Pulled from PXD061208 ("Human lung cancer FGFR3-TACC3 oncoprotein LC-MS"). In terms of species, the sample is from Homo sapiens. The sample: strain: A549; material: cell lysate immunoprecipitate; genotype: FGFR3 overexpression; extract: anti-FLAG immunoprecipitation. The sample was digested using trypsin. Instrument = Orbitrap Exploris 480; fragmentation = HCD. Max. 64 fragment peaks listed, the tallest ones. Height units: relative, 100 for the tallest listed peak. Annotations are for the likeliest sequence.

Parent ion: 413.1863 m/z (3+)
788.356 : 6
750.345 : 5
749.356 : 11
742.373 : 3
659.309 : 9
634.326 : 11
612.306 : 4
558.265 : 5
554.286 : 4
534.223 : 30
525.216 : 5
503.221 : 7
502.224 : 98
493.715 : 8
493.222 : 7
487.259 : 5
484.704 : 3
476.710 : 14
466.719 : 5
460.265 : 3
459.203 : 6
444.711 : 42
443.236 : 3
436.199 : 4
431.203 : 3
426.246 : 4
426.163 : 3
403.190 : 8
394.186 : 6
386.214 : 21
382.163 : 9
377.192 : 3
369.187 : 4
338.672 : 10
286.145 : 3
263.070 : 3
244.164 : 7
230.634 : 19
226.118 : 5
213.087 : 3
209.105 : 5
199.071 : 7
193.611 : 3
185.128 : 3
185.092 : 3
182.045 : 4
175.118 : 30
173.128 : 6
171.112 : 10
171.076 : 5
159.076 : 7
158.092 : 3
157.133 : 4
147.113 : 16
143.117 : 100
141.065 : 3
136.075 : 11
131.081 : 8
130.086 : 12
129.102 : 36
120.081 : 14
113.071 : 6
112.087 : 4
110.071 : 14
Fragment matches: 175.118 is y1 | 460.265 is y3 | 230.634 is y3^2 | 338.672 is y5^2 | 403.190 is y6^2 | 476.710 is y7^2 | 534.223 is y8^2 | 171.112 is b2 | 158.092 is y1-17 | 443.236 is y3-17 | 558.265 is y4-17 | 659.309 is y5-17 | 788.356 is y6-17 | 394.186 is y6-18^2 | 444.711 is y7-64^2 | 502.224 is y8-64^2 | 525.216 is y8-18^2 | 143.117 is a2 | 112.087 is imm R-17
Ranked matches:
- GLDM(ox)ETDRER, confident
Formula: C47H80N16O21S; Monoisotopic mass: 1236.5405 Da; Share of listed intensity explained: 56%; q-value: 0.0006; From protein: Helicase MOV-10 (MOV10, Q9HCE1); Organism: Homo sapiens; Observed mass: 1236.537 Da; Stretches of unproven order: G1-L2, T6-D7, R8-E9